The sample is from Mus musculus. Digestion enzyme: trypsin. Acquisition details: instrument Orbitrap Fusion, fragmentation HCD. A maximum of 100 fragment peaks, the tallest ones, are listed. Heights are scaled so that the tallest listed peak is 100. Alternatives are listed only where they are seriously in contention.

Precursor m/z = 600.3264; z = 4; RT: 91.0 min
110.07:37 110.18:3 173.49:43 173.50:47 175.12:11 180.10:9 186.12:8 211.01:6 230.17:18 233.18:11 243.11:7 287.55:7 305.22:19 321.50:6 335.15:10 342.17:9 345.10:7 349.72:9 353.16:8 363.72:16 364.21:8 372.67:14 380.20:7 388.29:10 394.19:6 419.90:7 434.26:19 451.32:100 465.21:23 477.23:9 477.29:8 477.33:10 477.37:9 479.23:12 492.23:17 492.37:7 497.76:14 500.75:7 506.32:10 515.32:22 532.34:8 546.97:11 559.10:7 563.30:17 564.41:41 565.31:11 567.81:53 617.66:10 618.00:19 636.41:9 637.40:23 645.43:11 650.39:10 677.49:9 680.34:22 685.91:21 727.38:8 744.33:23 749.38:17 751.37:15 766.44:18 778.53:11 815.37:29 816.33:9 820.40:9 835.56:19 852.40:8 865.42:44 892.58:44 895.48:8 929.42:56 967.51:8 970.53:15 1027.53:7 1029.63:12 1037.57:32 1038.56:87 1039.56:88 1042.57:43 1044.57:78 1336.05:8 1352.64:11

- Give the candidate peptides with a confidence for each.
  IM[+15.9949]RPDDANVAGNVHGGTILK[+304.2071]
ID confidence: strong
Alternatives: IMRP[+15.9949]DDANVAGNVHGGTILK[+304.2071], very weak

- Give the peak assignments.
  451.32 → y1
929.42 → b8
892.58 → y6
865.42 → b8-CH4SO
564.41 → y2
110.07 → Imm-H
815.37 → b7
744.33 → b6
465.21 → b8++
680.34 → b6-CH4SO
515.32 → y7++
685.91 → y11++
835.56 → y5
305.22 → cleaved tag
751.37 → b7-CH4SO
372.67 → b6++
1029.63 → y7
1352.64 → b13-NH3
565.31 → b5-CH4SO
778.53 → y4
506.32 → y7-H2O++
650.39 → y10++
677.49 → y3
852.40 → b17-H2O++
353.16 → int(HGGT)
243.11 → int(AGN)

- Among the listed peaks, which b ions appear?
  b6, b7 and b8.

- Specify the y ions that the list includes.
  y1, y2, y3, y4, y5, y6, y7, y10 and y11.

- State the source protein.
  Cytosolic acyl coenzyme A thioester hydrolase (Acot7, Q91V12), residues 60 to 79.

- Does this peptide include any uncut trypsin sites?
  Count: 0.